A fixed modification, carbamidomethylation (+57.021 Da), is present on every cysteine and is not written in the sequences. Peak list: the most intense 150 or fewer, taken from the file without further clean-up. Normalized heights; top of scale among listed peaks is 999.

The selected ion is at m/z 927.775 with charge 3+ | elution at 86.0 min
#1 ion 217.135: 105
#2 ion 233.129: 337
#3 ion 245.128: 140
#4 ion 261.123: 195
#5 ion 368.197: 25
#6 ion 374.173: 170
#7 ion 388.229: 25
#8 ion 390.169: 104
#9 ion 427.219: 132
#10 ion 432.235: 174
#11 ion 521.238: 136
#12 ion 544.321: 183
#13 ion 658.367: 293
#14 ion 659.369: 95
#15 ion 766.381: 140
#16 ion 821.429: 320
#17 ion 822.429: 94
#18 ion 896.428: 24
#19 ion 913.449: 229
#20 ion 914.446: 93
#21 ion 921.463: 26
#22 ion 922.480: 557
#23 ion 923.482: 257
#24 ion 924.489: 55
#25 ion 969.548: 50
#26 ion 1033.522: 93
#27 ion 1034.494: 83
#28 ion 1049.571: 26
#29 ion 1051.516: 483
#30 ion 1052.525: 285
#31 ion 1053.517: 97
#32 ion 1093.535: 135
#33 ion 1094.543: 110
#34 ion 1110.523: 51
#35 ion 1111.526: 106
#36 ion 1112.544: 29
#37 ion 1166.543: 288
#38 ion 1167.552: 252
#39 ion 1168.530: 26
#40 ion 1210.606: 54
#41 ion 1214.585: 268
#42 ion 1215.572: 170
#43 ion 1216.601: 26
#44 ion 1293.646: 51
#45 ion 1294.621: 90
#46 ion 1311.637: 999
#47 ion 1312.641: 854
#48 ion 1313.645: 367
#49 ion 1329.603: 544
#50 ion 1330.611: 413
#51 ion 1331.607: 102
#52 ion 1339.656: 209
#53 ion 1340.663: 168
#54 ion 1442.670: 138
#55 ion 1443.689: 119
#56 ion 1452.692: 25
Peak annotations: 217.14 = int. PF-CO, 233.13 = int. YP-CO, 245.13 = int. PF, 261.12 = int. YP, 374.17 = int. PFE, 388.23 = y(3)+, 390.17 = int. PYE, 427.22 = int. PTVE, 521.24 = int. PFEF, 544.32 = y(5)+, 658.37 = y(6)+, 659.37 = y(6)+ isotope, 766.38 = b(6)+, 821.43 = y(7)+, 822.43 = y(7)+ isotope, 896.43 = b(7)-NH3+, 913.45 = b(7)+, 914.45 = b(7)+ isotope, 922.48 = y(8)+, 923.48 = y(8)+ isotope, 924.49 = y(8)+ 2nd isotope, 1033.52 = y(9)-H2O+, 1034.49 = y(9)-NH3+, 1051.52 = y(9)+, 1052.53 = y(9)+ isotope, 1093.54 = b(9)-H2O+, 1094.54 = b(9)-H2O+ isotope, 1110.52 = b(18)-H2O++, 1210.61 = b(10)+, 1214.59 = y(10)+, 1293.65 = y(11)-H2O+, 1294.62 = y(11)-NH3+, 1311.64 = y(11)+, 1312.64 = y(11)+ isotope, 1313.65 = y(11)+ 2nd isotope, 1339.66 = b(11)+, 1340.66 = b(11)+ isotope, 1442.67 = y(12)+, 1452.69 = b(12)-H2O+
Suggested sequence: KTYPFEFPTVEMPYETYNGVNVR
Estimated probability: 0.99
Backbone bonds with an ion: 12 of 22 | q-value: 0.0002

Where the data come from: The sample analysed here came from Arabidopsis thaliana. Proteins were digested with trypsin. Data acquired on Q Exactive.